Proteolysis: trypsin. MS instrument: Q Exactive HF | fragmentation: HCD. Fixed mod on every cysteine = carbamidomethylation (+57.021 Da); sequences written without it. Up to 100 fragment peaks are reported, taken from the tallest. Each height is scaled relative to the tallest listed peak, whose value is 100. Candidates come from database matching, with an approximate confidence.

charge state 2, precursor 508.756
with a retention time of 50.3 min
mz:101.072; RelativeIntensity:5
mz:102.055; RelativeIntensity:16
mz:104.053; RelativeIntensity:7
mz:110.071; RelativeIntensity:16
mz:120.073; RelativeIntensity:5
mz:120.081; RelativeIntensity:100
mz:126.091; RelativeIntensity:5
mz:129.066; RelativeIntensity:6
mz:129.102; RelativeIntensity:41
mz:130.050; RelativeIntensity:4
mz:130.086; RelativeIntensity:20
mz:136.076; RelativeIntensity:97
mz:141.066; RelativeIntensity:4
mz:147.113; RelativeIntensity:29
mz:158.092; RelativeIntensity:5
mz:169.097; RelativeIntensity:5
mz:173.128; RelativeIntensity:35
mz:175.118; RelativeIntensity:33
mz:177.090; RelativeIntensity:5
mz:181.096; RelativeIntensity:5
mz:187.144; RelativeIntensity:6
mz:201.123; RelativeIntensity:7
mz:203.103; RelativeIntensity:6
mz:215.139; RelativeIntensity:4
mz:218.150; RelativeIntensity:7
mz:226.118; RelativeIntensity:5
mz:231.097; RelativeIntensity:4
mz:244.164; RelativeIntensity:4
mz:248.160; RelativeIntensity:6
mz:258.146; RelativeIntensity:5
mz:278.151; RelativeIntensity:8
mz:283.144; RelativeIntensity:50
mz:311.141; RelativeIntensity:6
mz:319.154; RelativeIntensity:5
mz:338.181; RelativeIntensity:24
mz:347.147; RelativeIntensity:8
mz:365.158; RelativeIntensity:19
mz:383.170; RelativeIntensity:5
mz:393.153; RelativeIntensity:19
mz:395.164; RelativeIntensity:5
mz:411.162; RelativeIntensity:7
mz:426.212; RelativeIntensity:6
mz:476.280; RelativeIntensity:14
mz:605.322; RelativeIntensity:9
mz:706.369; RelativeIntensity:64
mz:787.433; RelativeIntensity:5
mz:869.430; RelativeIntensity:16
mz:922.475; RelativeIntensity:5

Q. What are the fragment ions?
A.
175.118 → y1 +R
476.280 → y4 +TIS
605.322 → y5 +E
706.369 → y6 +T
869.430 → y7 +Y
311.141 → b2 +FY
158.092 → y1-NH3
426.212 → y7-H2O++
283.144 → a2
173.128 → internal IS-CO
187.144 → internal TI-CO
201.123 → internal IS
203.103 → internal TE-CO
215.139 → internal TI
231.097 → internal TE
102.055 → Imm-E
120.081 → Imm-F
136.076 → Imm-Y

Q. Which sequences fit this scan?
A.
#1 FYTETISR, 98%